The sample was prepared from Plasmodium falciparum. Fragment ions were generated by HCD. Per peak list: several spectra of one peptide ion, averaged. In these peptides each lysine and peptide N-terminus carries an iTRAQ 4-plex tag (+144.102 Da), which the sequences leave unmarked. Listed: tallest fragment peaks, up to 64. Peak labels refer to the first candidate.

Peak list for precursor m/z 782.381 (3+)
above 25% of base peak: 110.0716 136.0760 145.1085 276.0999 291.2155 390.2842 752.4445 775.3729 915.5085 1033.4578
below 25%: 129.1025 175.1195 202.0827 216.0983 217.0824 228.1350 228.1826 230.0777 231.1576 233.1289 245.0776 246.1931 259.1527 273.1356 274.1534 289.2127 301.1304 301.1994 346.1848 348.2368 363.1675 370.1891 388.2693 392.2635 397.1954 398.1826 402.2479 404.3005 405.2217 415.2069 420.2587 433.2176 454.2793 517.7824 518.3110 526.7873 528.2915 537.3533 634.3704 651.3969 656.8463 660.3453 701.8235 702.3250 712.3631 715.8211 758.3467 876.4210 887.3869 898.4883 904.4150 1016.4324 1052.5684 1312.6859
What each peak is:
110.0716 imm(H)
136.0760 imm(Y)
145.1085 intact tag
202.0827 internal ND-CO
216.0983 internal TN
217.0824 internal DE-CO
228.1350 internal IN
230.0777 internal ND
231.1576 a1
245.0776 internal DE
259.1527 b1
273.1356 internal YH-CO
291.2155 y1
301.1304 internal YH
346.1848 b2
363.1675 internal TNF
390.2842 y2
398.1826 internal PYH
405.2217 a3
415.2069 b3-H2O
433.2176 b3
517.7824 y7-H2O^2+
526.7873 y7^2+
528.2915 b4-H2O
537.3533 y3
634.3704 y4-NH3
651.3969 y4
656.8463 y9^2+
660.3453 b5
712.3631 y10-H2O^2+
715.8211 b11^2+
752.4445 y5
758.3467 b6-NH3
775.3729 b6
876.4210 a7
887.3869 b7-NH3
898.4883 y6-NH3
904.4150 b7
915.5085 y6
1016.4324 b8-NH3
1033.4578 b8
1052.5684 y7
1312.6859 y9
Peptide: NSSINDEEPYHYTNFVK, 0.99
PTMs: only the fixed ones
Backbone bonds with an ion: 14 of 16
Stretches of unproven order: I4-N5, P9-Y10